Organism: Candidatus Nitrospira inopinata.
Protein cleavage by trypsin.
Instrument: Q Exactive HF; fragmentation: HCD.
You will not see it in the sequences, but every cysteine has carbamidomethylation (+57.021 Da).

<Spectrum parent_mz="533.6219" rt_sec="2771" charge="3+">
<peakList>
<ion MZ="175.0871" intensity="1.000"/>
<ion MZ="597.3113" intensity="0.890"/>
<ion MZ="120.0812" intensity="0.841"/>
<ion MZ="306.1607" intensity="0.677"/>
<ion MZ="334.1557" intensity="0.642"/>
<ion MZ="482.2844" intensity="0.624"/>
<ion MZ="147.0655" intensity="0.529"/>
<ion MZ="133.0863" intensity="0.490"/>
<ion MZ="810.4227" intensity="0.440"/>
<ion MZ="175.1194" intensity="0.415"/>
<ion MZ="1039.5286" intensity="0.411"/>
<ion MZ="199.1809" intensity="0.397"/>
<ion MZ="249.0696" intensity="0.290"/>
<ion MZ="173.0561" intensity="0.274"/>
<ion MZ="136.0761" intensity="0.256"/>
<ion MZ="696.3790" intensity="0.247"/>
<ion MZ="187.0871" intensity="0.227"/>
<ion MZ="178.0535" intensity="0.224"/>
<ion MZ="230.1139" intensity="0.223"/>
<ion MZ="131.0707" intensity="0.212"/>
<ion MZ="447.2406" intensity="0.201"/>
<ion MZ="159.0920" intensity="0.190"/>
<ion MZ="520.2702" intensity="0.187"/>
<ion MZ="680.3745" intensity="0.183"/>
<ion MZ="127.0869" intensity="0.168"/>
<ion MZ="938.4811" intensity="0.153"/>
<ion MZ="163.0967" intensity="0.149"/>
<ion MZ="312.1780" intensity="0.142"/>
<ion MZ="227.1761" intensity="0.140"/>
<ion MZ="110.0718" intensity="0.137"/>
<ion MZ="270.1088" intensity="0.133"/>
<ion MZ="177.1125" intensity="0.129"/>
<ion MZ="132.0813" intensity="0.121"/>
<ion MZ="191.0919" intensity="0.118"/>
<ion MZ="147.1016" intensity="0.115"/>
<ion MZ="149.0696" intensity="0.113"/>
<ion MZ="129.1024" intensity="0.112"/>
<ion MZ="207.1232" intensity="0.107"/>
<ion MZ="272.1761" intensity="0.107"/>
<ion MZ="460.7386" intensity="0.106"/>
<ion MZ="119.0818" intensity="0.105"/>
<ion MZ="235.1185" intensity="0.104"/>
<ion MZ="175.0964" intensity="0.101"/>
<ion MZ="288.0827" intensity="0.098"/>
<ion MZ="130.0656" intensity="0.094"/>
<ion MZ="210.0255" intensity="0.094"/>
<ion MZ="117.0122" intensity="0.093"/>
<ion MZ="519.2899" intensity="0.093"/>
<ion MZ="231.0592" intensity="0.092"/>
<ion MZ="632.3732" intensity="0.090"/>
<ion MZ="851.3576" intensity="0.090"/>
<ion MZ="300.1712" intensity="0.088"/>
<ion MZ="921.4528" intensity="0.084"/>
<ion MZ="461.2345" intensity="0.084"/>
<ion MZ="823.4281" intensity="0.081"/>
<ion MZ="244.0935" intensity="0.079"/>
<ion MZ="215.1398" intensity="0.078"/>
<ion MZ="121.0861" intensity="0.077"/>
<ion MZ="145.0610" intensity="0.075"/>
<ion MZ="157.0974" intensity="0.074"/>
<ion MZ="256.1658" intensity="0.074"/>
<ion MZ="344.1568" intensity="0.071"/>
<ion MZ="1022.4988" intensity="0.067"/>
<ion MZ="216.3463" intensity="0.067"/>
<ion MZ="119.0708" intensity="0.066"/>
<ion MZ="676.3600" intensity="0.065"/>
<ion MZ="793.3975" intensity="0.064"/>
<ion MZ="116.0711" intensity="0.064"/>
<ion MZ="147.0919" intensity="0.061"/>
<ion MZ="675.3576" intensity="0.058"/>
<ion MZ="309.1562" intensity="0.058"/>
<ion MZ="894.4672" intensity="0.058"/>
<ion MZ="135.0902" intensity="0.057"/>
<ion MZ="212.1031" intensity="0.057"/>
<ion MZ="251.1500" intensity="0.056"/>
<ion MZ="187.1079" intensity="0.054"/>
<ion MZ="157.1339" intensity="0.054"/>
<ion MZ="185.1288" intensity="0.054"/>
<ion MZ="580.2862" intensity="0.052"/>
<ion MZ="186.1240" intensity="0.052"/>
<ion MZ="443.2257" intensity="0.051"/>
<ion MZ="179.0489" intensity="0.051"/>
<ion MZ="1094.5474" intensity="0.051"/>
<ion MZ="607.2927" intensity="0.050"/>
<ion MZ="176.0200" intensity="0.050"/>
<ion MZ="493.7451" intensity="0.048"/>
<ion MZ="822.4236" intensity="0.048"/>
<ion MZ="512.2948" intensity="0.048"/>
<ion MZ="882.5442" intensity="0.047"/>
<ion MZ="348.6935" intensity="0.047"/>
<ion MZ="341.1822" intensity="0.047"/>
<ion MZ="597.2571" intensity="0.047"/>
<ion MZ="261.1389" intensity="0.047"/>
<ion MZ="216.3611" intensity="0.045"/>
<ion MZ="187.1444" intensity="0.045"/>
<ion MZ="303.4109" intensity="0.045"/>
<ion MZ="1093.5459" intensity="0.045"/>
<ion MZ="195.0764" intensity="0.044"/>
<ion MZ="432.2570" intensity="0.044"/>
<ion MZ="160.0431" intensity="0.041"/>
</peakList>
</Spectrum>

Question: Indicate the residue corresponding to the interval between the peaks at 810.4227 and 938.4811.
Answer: Gap of 128.0584 observed, consistent with residue mass 128.0586 for glutamine (Q).

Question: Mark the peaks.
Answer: 175.1194 is y1 | 312.1780 is y2 | 482.2844 is y4 | 597.3113 is y5 | 696.3790 is y6 | 348.6935 is y6++ | 810.4227 is y7 | 938.4811 is y8 | 1039.5286 is y9 | 520.2702 is y9++ | 334.1557 is b2 | 447.2406 is b3 | 580.2862 is y5-NH3 | 793.3975 is y7-NH3 | 921.4528 is y8-NH3 | 460.7386 is y8-H2O++ | 461.2345 is y8-NH3++ | 1022.4988 is y9-NH3 | 306.1607 is a2 | 145.0610 is internal-DG-CO | 173.0561 is internal-DG | 187.1444 is internal-IT-CO | 199.1809 is internal-LI-CO | 212.1031 is internal-TQ-H2O | 215.1398 is internal-IT | 227.1761 is internal-LI | 230.1139 is internal-TQ | 251.1500 is internal-LH | 272.1761 is internal-WL-CO | 300.1712 is internal-WL | 344.1568 is internal-TQN | 443.2257 is internal-TQNV | 110.0718 is imm. H | 120.0812 is imm. F | 159.0920 is imm. W | 121.0861 is imm. F 13C

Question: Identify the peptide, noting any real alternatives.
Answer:
* FWLITQNVDGLHR	near certain, 99%

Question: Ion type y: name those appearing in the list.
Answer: y1, y2, y4, y5, y6, y7, y8 and y9.